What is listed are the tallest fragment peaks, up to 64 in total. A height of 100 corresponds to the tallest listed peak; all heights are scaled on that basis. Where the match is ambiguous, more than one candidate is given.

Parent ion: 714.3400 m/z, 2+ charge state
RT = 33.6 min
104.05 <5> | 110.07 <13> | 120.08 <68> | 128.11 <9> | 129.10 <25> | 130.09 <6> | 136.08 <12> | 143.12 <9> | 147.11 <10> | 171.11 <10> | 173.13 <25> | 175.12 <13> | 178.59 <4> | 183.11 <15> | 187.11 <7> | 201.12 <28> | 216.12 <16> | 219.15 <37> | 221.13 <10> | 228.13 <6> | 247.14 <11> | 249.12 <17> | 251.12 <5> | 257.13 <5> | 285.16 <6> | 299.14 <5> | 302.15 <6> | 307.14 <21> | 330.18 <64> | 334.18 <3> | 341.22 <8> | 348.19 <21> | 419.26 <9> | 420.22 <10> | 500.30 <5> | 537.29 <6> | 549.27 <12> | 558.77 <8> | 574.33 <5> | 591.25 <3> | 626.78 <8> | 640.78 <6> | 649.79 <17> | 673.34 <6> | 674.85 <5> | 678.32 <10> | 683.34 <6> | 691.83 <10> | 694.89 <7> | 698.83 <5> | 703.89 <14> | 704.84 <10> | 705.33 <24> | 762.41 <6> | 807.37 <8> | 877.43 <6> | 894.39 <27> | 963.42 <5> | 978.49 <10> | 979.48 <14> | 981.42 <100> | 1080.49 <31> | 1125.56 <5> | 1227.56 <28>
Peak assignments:
mz,ion
120.08,imm(F)
129.10,y1-H2O
130.09,y1-NH3
147.11,y1
173.13,a2
183.11,b2-H2O
187.11,internal VS
201.12,b2
219.15,internal FV-CO
221.13,internal TF-CO
247.14,internal FV
249.12,internal TF
307.14,y2
330.18,b3-H2O
334.18,internal FVS
348.19,b3
420.22,y3
549.27,y4
678.32,y5
705.33,p-H2O++
894.39,y7
963.42,y8-H2O
981.42,y8
1080.49,y9
1227.56,y10
Proposed peptide: VTFVSSEEELC(+57.02)K
Assignment confidence: 0.99
Formula: C61H98N14O23S | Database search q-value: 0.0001 | Protein: CRAL-TRIO domain-containing protein (PSYICH_LOCUS10647, A0A9P0GHK5) | Protein positions: 205-216 | Organism: Psylliodes chrysocephalus | Order not fixed by the main ion series: V1-T2, S6-E7

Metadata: Sample source (organism): Psylliodes chrysocephalus. Experimental condition: material: whole body, adult females (pool of 4). Peptides were produced with trypsin as the protease. Peptides were fragmented with HCD and the spectra were recorded on Q Exactive.